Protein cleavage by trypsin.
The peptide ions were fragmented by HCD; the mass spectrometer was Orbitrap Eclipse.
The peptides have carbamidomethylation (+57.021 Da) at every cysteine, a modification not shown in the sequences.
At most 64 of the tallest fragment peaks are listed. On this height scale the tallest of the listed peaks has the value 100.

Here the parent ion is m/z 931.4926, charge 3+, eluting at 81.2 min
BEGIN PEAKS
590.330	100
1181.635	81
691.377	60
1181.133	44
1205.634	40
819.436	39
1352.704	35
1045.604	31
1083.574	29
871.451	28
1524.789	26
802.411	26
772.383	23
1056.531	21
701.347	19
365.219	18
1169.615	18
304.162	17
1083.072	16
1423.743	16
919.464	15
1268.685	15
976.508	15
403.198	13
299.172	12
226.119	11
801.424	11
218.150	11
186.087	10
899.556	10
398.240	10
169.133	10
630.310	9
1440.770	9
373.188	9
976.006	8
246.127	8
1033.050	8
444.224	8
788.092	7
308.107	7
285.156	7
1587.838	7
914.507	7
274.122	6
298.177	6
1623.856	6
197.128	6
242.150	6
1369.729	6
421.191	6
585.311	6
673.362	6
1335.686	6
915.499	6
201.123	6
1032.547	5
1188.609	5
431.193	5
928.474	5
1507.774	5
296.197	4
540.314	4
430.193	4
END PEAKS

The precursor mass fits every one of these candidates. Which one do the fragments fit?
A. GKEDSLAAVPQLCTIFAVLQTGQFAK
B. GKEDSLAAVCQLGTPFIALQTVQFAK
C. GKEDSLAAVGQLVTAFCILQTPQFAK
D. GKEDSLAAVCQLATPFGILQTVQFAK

GKEDSLAAVGQLVTAFCILQTPQFAK, option C.

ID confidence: almost certain, 99%
Peak labels: int. GQ 186.087, y2-NH3 201.123, y2 218.150, int. PQ 226.119, int. QL 242.150, int. CI-CO 246.127, int. CI 274.122, int. VGQ 285.156, int. GQL 299.172, int. FC 308.107, y3 365.219, int. PQF 373.188, int. VGQL 398.240, int. FCI 421.191, b4 430.193, int. PQFA 444.224, b12^2+ 585.311, y5 590.330, b6 630.310, y6-H2O 673.362, y6 691.377, b7 701.347, b8 772.383, y7-H2O 801.424, y7-NH3 802.411, y7 819.436, b9 871.451, y8-H2O 914.507, y8-NH3 915.499, b10 928.474, y9 1045.604, b11 1056.531, b12 1169.615, y10-NH3 1188.609, y10 1205.634, b13 1268.685, y11-NH3 1335.686, y11 1352.704, b14 1369.729, y12 1423.743, b15 1440.770, y13-NH3 1507.774, y13 1524.789, b16 1587.838, y14 1623.856